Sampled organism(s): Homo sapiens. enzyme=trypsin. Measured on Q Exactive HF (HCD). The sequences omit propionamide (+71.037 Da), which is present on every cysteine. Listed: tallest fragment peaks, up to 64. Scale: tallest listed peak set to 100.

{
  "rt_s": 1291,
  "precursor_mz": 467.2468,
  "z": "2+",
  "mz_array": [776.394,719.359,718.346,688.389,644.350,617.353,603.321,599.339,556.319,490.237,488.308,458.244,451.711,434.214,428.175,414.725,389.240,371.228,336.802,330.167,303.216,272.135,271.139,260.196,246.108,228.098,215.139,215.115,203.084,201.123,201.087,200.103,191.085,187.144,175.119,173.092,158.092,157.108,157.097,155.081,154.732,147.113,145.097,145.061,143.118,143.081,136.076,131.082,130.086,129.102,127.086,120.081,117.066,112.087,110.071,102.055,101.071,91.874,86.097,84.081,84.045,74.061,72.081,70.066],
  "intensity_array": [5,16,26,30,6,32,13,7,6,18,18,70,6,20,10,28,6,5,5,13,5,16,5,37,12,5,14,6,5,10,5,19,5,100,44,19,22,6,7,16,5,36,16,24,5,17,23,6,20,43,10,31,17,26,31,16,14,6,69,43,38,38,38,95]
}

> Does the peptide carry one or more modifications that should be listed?
None.

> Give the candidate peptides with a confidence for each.
1. SGTAEVELK, very high

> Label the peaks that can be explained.
imm. V at 72.081; imm. T at 74.061; imm. E-H2O at 84.045; imm. K-NH3 at 84.081; imm. L/I at 86.097; imm. E at 102.055; a2 at 117.066; y1-H2O at 129.102; y1-NH3 at 130.086; b2 at 145.061; y1 at 147.113; b3-H2O at 228.098; b3 at 246.108; y2 at 260.196; y3-H2O at 371.228; y3 at 389.240; y8-H2O++ at 414.725; b5-H2O at 428.175; precursor-H2O++ at 458.244; y4 at 488.308; y5-H2O at 599.339; y5 at 617.353; y6 at 688.389

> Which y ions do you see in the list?
y1, y2, y3, y4, y5 and y6.

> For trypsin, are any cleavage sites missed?
None present.

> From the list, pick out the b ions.
b2 and b3.

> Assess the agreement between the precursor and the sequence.
Theory gives m/z 467.2480; the error is then -2.6 ppm.